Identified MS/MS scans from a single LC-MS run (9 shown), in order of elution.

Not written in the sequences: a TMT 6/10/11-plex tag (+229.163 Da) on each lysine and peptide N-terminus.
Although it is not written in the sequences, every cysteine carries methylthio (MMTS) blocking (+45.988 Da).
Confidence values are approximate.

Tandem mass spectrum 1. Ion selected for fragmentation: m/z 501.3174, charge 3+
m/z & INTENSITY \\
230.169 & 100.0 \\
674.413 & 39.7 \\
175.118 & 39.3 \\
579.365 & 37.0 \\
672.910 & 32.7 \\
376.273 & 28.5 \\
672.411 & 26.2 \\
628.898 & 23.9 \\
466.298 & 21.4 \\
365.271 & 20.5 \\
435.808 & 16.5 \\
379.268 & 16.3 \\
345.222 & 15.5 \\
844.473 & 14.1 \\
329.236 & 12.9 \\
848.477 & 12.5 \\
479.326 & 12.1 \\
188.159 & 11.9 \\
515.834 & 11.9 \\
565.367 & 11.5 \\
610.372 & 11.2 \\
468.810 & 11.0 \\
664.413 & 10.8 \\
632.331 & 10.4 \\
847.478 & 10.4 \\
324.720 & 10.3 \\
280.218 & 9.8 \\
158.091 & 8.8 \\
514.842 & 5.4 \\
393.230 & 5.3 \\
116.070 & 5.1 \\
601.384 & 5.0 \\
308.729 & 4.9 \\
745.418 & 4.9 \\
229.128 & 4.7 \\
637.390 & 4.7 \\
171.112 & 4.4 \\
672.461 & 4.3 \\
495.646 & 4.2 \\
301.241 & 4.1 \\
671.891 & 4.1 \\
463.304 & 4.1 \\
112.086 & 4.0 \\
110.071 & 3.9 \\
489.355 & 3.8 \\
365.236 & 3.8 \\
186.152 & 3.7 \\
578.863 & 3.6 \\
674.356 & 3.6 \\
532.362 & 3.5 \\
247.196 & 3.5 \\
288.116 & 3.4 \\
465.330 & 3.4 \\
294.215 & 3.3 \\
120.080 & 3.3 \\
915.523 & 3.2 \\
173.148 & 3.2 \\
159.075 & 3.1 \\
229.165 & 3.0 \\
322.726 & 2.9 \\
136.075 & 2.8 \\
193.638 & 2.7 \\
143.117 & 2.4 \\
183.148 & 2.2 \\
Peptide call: KGLLSAEVAR (almost certain)
Bonds covered: 9 of 9; Order taken from the database: none
Identified fragments: 230.169 = cleaved tag, 175.118 = y1, 579.365 = b7++, 628.898 = b8++, 435.808 = b4++, 379.268 = b3++, 345.222 = y3, 479.326 = b5++, 664.413 = b9++, 632.331 = y6, 158.091 = y1-NH3, 514.842 = b6++, 745.418 = y7, 229.128 = y2-NH3, 495.646 = parent-NH3+++, 112.086 = Imm-R-NH3, 288.116 = internal SAE, 294.215 = b1++, 915.523 = y9, 322.726 = b2++

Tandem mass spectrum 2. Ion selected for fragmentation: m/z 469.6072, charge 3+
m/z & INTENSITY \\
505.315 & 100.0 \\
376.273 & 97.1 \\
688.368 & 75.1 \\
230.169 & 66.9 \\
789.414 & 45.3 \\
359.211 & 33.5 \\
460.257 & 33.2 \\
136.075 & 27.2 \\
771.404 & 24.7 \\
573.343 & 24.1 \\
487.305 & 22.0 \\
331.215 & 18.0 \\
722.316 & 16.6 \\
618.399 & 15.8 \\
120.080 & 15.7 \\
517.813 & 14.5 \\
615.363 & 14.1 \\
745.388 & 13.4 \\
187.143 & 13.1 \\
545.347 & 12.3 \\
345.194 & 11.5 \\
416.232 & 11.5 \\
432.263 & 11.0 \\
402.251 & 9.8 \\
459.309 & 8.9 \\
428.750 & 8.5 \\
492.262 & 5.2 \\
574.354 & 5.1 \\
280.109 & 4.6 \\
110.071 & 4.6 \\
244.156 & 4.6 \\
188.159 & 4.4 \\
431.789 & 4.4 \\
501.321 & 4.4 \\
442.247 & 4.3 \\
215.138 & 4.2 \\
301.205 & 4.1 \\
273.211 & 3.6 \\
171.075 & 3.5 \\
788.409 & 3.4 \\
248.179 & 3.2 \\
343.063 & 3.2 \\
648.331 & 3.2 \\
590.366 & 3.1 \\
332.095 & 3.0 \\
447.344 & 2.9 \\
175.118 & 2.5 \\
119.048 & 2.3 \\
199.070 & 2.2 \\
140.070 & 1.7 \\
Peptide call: ETLDTLEK (almost certain)
Bonds covered: 7 of 7; Order taken from the database: none
Identified fragments: 505.315 = y2, 376.273 = y1, 688.368 = b4, 230.169 = cleaved tag, 789.414 = b5, 359.211 = b1, 460.257 = b2, 771.404 = b5-H2O, 573.343 = b3, 487.305 = y2-H2O, 331.215 = a1, 618.399 = y3, 187.143 = internal TL-CO, 545.347 = a3, 432.263 = a2, 244.156 = y2-H2O++, 442.247 = b2-H2O, 215.138 = internal TL

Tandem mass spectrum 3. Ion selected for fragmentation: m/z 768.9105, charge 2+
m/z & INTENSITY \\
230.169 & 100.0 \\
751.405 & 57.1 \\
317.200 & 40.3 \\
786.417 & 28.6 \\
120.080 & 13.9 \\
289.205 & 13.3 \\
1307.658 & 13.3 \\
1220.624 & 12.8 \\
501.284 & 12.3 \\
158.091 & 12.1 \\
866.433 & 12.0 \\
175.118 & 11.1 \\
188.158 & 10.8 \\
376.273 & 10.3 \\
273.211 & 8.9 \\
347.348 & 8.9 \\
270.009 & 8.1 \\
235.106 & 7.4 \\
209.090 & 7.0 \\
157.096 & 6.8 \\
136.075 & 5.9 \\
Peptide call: SPSVADFSTQIR (highly likely)
Bonds covered: 5 of 11; Order taken from the database: P2-S3, V4-A5, F7-I11
Identified fragments: 230.169 = cleaved tag, 751.405 = y6, 317.200 = b1, 786.417 = b6, 120.080 = Imm-F, 289.205 = a1, 1220.624 = y11, 501.284 = b3, 158.091 = y1-NH3, 866.433 = y7, 175.118 = y1, 235.106 = internal FS

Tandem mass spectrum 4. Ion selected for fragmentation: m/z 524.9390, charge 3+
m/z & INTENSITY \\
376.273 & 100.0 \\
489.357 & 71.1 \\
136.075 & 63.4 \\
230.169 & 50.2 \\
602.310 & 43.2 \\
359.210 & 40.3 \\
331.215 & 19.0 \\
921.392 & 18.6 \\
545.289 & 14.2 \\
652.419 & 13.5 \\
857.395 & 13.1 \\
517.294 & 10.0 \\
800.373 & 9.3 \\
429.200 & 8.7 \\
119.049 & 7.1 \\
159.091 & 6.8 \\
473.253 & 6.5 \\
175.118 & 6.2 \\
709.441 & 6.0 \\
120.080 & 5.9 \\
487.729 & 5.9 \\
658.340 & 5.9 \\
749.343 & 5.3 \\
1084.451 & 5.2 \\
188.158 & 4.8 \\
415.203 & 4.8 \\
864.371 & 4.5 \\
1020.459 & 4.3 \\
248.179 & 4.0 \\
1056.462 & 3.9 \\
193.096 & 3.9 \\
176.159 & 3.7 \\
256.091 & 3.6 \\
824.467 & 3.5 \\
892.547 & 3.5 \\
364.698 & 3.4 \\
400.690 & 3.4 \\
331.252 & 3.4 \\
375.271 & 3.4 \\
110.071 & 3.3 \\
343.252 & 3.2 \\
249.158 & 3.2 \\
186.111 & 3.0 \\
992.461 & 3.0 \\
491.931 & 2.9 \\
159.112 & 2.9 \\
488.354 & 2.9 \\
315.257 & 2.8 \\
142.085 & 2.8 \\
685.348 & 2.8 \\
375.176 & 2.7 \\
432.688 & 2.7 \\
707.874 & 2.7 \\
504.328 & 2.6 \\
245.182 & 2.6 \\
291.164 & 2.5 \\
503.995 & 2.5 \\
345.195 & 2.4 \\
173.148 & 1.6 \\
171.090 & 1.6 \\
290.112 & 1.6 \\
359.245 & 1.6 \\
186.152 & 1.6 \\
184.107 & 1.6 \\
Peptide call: EWGM(+15.99)DGYIK (almost certain)
Bonds covered: 8 of 8; Order taken from the database: none
Identified fragments: 376.273 = y1, 489.357 = y2, 136.075 = Imm-Y, 230.169 = cleaved tag, 602.310 = b3, 359.210 = b1, 331.215 = a1, 921.392 = b6, 545.289 = b2, 652.419 = y3, 857.395 = b6-CH4SO, 517.294 = a2, 800.373 = b5-CH4SO, 159.091 = Imm-W, 709.441 = y4, 749.343 = b4, 1084.451 = b7, 864.371 = b5, 1020.459 = b7-CH4SO, 1056.462 = a7, 824.467 = y5, 685.348 = b4-CH4SO, 245.182 = y2++, 359.245 = y1-NH3

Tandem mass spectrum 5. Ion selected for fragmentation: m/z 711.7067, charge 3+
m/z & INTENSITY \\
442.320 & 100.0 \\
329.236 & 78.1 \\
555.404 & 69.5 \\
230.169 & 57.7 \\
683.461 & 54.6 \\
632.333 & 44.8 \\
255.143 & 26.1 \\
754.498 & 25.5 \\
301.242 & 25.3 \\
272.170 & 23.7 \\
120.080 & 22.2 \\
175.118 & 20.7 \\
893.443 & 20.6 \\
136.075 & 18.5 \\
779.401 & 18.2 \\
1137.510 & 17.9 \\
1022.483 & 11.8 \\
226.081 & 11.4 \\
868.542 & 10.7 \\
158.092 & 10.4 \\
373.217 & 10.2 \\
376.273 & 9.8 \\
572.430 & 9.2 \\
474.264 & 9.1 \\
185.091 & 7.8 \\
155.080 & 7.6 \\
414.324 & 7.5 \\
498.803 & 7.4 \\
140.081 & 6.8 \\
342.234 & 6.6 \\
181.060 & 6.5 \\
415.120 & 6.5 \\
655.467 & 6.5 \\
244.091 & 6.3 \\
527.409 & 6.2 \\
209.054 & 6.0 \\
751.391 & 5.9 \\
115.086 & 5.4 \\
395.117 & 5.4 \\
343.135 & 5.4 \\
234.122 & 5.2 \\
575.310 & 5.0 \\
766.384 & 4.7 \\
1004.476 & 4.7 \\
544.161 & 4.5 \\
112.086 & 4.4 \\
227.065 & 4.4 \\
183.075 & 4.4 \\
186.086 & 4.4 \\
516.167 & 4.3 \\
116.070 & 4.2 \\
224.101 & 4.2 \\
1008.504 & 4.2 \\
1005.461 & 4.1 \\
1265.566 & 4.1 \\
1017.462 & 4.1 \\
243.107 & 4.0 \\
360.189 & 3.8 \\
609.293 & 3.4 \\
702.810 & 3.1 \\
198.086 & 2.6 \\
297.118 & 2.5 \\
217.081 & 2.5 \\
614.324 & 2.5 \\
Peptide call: VLIQANQDENFGTTTPR (almost certain)
Bonds covered: 16 of 16; Order taken from the database: none
Identified fragments: 442.320 = b2, 329.236 = b1, 555.404 = b3, 230.169 = cleaved tag, 683.461 = b4, 632.333 = y6, 255.143 = y2-NH3, 754.498 = b5, 301.242 = a1, 272.170 = y2, 120.080 = Imm-F, 175.118 = y1, 893.443 = y8, 779.401 = y7, 1137.510 = y10, 1022.483 = y9, 868.542 = b6, 158.092 = y1-NH3, 373.217 = y3, 474.264 = y4, 414.324 = a2, 655.467 = a4, 244.091 = internal QD, 527.409 = a3, 575.310 = y5, 1004.476 = y9-H2O, 112.086 = Imm-R-NH3, 186.086 = internal AN, 1005.461 = y9-NH3, 1265.566 = y11, 243.107 = internal NQ, 614.324 = y6-H2O

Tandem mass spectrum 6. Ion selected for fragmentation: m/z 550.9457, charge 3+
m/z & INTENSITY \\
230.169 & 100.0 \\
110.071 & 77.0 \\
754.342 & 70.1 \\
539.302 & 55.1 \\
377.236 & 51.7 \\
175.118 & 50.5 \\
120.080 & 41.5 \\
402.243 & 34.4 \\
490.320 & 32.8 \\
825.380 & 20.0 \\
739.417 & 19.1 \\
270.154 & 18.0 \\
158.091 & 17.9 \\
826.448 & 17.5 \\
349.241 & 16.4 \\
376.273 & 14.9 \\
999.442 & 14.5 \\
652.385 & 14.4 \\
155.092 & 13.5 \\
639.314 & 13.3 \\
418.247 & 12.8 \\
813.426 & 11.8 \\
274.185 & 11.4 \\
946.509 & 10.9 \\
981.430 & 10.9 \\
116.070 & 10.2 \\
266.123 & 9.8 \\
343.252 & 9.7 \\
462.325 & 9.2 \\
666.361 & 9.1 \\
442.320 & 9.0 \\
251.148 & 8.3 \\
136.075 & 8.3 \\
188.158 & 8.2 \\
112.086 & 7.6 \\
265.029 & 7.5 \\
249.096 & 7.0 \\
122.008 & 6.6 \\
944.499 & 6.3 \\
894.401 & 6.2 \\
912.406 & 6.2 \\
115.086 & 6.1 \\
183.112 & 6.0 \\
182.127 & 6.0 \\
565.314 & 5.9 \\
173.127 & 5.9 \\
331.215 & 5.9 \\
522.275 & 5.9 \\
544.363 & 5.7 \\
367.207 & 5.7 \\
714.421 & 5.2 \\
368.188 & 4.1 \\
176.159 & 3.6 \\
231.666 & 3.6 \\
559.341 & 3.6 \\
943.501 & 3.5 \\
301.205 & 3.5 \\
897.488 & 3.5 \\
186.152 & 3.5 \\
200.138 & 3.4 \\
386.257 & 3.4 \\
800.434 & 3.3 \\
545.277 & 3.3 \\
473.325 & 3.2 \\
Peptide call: FICDASSLHQVR (almost certain)
Bonds covered: 11 of 11; Order taken from the database: none
Identified fragments: 230.169 = cleaved tag, 110.071 = Imm-H, 754.342 = b4, 539.302 = y4, 377.236 = b1, 175.118 = y1, 120.080 = Imm-F, 402.243 = y3, 490.320 = b2, 825.380 = b5, 739.417 = y6, 270.154 = y4++, 158.091 = y1-NH3, 826.448 = y7, 349.241 = a1, 999.442 = b7, 652.385 = y5, 639.314 = b3, 274.185 = y2, 981.430 = b7-H2O, 266.123 = internal HQ, 462.325 = a2, 251.148 = internal LH, 112.086 = Imm-R-NH3, 265.029 = internal CD, 894.401 = b6-H2O, 912.406 = b6, 522.275 = y4-NH3, 897.488 = y8

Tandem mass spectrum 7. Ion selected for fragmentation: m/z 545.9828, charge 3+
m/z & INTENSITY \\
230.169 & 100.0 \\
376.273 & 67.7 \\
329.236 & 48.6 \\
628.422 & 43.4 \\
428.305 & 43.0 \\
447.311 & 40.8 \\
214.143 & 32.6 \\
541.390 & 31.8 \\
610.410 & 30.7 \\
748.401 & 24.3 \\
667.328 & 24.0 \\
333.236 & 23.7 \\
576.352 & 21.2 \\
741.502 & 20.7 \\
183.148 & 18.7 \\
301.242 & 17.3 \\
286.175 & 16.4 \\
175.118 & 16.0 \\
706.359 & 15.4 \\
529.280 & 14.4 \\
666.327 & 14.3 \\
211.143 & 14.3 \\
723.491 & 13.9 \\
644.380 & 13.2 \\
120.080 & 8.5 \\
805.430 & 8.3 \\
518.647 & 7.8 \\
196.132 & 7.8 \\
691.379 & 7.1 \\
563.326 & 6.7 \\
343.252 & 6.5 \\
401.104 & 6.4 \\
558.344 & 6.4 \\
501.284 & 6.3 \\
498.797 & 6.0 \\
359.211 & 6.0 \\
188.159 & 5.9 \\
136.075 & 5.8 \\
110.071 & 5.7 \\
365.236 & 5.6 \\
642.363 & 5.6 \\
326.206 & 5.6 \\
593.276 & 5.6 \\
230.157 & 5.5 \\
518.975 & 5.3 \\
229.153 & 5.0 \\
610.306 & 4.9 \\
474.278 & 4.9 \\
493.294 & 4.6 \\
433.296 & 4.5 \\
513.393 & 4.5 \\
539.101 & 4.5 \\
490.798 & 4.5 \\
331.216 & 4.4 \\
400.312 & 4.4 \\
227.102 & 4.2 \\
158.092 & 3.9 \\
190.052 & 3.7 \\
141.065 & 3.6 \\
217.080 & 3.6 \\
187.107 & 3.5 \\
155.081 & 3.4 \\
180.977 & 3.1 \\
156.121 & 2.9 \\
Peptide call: VVLSLM(+15.99)GDEAK (almost certain)
Bonds covered: 10 of 10; Order taken from the database: none
Identified fragments: 230.169 = cleaved tag, 376.273 = y1, 329.236 = b1, 628.422 = b4, 428.305 = b2, 447.311 = y2, 541.390 = b3, 610.410 = b4-H2O, 748.401 = y5, 576.352 = y3, 741.502 = b5, 301.242 = a1, 723.491 = b5-H2O, 691.379 = y4, 558.344 = y3-H2O, 513.393 = a3, 400.312 = a2

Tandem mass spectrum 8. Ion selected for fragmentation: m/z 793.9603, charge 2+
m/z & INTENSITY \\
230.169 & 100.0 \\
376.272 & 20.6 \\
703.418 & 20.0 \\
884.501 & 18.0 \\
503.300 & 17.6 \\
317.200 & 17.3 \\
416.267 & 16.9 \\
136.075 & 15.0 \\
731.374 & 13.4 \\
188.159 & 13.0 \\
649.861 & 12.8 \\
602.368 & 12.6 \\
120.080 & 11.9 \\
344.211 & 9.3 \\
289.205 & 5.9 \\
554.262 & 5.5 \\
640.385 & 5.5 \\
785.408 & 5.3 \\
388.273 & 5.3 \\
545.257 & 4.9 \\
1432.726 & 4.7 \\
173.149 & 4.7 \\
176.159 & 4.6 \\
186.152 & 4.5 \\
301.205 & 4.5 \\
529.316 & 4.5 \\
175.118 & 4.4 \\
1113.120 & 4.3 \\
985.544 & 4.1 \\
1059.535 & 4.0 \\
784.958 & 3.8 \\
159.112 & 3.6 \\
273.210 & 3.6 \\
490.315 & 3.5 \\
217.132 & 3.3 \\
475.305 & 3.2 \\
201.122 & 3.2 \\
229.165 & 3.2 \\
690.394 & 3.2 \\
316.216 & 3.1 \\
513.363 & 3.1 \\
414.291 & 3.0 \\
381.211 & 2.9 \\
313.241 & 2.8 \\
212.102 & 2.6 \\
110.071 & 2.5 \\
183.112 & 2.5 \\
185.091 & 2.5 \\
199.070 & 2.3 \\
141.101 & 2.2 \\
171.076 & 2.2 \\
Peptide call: SVSVTPFTYK (almost certain)
Bonds covered: 7 of 9; Order taken from the database: P6-F7, T8-Y9
Identified fragments: 230.169 = cleaved tag, 376.272 = y1, 703.418 = b5, 884.501 = y5, 503.300 = b3, 317.200 = b1, 416.267 = b2, 136.075 = Imm-Y, 602.368 = b4, 120.080 = Imm-F, 289.205 = a1, 640.385 = y3, 388.273 = a2, 985.544 = y6, 784.958 = parent-H2O++, 475.305 = a3, 201.122 = internal VT, 183.112 = internal VT-H2O

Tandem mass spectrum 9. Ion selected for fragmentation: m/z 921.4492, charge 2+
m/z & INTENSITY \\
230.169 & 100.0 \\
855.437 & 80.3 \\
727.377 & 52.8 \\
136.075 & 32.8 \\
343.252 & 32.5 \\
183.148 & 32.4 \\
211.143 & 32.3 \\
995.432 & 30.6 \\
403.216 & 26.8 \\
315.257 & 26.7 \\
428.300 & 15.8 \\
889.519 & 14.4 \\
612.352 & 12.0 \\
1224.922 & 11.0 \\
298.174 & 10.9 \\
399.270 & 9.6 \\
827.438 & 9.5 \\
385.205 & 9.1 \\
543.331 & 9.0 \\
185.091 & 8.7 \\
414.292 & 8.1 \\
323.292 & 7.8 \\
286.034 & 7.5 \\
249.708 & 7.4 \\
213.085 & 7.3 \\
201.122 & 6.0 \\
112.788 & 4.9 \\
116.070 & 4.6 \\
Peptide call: LGPDDQPPDTSSPLSS (highly likely)
Bonds covered: 5 of 15; Order taken from the database: G2-D4, P7-S12, P13-S16
Identified fragments: 230.169 = cleaved tag, 855.437 = b6, 727.377 = b5, 343.252 = b1, 403.216 = y4, 315.257 = a1, 612.352 = b4, 298.174 = internal SPL, 827.438 = a6, 385.205 = y4-H2O

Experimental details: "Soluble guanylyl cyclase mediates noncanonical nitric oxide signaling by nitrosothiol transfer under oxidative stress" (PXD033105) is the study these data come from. Species listed for the study: Mus musculus and Rattus norvegicus. Proteins were proteolysed with trypsin. Data were collected on Q Exactive HF.